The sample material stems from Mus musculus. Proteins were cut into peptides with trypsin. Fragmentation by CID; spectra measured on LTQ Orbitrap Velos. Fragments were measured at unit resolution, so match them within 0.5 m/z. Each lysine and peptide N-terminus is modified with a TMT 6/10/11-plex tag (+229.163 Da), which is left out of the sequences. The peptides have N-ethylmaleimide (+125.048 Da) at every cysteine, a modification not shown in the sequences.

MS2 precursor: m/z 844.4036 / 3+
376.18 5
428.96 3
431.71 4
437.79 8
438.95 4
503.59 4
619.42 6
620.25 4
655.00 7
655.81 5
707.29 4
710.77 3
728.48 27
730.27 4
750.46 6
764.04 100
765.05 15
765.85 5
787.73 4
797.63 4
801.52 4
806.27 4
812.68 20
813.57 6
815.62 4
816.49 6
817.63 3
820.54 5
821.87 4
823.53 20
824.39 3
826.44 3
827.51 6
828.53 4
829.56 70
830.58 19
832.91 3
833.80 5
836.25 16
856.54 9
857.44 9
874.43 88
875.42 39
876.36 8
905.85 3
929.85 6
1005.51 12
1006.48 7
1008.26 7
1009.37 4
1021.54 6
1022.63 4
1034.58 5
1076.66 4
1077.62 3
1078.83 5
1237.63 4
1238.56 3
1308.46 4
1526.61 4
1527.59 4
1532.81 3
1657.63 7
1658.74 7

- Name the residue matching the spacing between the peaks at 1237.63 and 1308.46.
  Observed difference: 70.83. Matching residue: alanine (A). Residue mass: 71.04.

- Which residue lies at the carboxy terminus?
  Lysine, K.

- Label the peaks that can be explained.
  {"y1": 376.18, "y6": 874.43, "y6++": 437.79, "y7": 1005.51, "y8": 1076.66, "b6": 1008.26, "b9": 1237.63, "b9++": 619.42, "b10": 1308.46, "b10++": 655.00, "b11++": 728.48, "b12": 1526.61, "b12++": 764.04, "b13": 1657.63, "b13++": 829.56, "b17++": 1021.54, "y6-H2O": 856.54, "y6 isotope": 875.42, "y7 isotope": 1006.48, "b6 isotope": 1009.37, "y8 isotope": 1077.62, "b9 isotope": 1238.56, "b12 isotope": 1527.59, "b13 isotope": 1658.74}

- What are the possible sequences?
  MMQEQMTGAAM(ox)AMPADTNK
Est. probability: 98%